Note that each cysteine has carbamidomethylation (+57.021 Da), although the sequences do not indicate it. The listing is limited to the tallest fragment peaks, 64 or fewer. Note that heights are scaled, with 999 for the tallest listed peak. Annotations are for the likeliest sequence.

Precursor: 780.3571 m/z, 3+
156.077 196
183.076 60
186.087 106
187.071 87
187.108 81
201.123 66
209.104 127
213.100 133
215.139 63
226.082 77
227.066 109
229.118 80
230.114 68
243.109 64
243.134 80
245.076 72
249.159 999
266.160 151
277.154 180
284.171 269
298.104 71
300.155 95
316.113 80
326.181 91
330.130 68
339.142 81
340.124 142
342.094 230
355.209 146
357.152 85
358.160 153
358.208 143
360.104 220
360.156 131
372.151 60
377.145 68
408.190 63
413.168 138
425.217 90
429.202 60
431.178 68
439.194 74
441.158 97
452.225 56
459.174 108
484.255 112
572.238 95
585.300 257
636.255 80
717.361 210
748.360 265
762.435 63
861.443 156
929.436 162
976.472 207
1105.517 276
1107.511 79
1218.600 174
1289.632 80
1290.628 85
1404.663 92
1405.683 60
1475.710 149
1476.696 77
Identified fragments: 249.159 a2, 1105.517 y9, 284.171 y2, 748.360 y6, 585.300 y5, 342.094 internal EDD-H2O, 360.104 internal EDD, 976.472 y8, 277.154 b2, 1218.600 y10, 861.443 y7, 358.160 internal IED, 266.160 y2-H2O, 1475.710 y13, 355.209 y3, 209.104 internal AH, 484.255 y4, 227.066 internal ED-H2O, 459.174 internal EDDV, 300.155 internal VEA, 1404.663 y12, 187.071 internal AD, 1290.628 y11 isotope, 1289.632 y11, 243.134 internal IE, 636.255 b5, 316.113 internal EAD, 229.118 internal VE, 439.194 internal TEAH, 245.076 internal ED, 298.104 internal EAD-H2O, 330.130 internal DDV, 201.123 internal VE-CO, 215.139 internal IE-CO
Peptide matches:
1. YIEDDVEADALEDLYTEAHK [99%]
Calculated monoisotopic mass: 2338.0489 Da
Precursor error: +0.3 ppm
Share of listed intensity explained: 65%
Bonds covered: 14 of 19
Residues the ladder does not order: Y1-I2, E3-D5, V6-E7, H19-K20

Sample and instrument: The specimen is from Madurella mycetomatis. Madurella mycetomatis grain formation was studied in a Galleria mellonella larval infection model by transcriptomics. Sample details: strain: MM55; material: mycelia; treatment: iron limitation; time: 7 days; medium: iron-deplete yeast nitrogen base with glucose and glutamine, pH 6.5; extract: SDS lysate, FASP tryptic digest. The proteins had been digested by trypsin. The instrument was Q Exactive, and the fragmentation method was HCD.